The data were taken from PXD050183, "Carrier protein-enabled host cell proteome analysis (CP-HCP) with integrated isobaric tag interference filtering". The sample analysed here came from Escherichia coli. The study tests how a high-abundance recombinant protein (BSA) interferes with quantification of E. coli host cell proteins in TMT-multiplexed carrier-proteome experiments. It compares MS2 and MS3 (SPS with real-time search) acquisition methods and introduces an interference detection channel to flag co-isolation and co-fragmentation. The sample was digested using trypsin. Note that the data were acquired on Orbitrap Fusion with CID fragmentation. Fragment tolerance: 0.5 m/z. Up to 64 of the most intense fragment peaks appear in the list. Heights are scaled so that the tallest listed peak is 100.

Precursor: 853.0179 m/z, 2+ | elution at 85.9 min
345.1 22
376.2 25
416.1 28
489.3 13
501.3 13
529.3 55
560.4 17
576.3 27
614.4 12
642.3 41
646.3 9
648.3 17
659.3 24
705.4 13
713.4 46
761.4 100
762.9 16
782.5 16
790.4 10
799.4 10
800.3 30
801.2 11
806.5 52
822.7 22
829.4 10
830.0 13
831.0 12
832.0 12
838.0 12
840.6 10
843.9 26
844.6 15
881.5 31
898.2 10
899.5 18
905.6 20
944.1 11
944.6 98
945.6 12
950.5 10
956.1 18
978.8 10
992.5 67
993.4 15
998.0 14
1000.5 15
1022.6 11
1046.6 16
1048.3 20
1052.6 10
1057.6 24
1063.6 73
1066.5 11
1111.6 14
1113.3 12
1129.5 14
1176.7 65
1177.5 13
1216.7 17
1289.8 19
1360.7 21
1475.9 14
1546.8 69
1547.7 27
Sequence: (+229.16)-DAIIASVTESLK(+229.16)
Assignment confidence: 99%
Mods: a TMT 6/10/11-plex tag on the N-terminus and a TMT 6/10/11-plex tag on K12
Calculated mass: 1704.0075 Da
Mass error: +8.1 ppm
Matched intensity: 52%
Cleavages seen: 11 of 11
Protein: DNA-binding protein HU-beta (hupB, P0ACF6)
Measured neutral mass: 1704.021 Da
Specificity: one end was not made by the enzyme
Stretches of unproven order: none
Peaks accounted for:
376.2: y1
489.3: y2
576.3: y3
705.4: y4
806.5: y5
905.6: y6
992.5: y7
1063.6: y8
1176.7: y9
1289.8: y10
1360.7: y11
345.1: b1
416.1: b2
529.3: b3
642.3: b4
713.4: b5
899.5: b7
1000.5: b8
1129.5: b9
1216.7: b10
1046.6: y8-NH3
782.5: b6-H2O
881.5: b7-H2O
1111.6: b9-H2O
501.3: a3
614.4: a4
843.9: p-H2O 2+
993.4: y7 13C
1177.5: y9 13C